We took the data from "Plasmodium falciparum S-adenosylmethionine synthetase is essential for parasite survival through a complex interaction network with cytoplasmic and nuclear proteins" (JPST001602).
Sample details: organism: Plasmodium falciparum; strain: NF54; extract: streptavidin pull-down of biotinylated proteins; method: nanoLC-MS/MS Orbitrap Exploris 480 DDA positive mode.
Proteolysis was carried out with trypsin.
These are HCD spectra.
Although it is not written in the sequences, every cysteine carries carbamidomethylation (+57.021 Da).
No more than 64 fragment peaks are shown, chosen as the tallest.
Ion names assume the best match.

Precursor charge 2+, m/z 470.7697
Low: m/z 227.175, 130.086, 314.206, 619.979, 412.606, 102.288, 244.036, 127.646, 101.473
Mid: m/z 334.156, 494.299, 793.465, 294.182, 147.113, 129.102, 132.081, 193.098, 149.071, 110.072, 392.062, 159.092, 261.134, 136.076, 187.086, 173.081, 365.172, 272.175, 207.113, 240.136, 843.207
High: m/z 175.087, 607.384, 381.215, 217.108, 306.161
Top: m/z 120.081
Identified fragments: y1 147.113 | y2 294.182 | y3 381.215 | y4 494.299 | y5 607.384 | y6 793.465 | b2 334.156 | y1-18 129.102 | y1-17 130.086 | a2 306.161 | internal IL 227.175 | internal ILS 314.206 | Imm-F 120.081 | Imm-W 159.092
Rank 1: FWILSFK, probability 99%
PTMs: none | Formula: C50H69N9O9 | Mass error: +3.2 ppm | Share of listed intensity explained: 60% | Observed mass: 939.525 Da | Residues the ladder does not order: none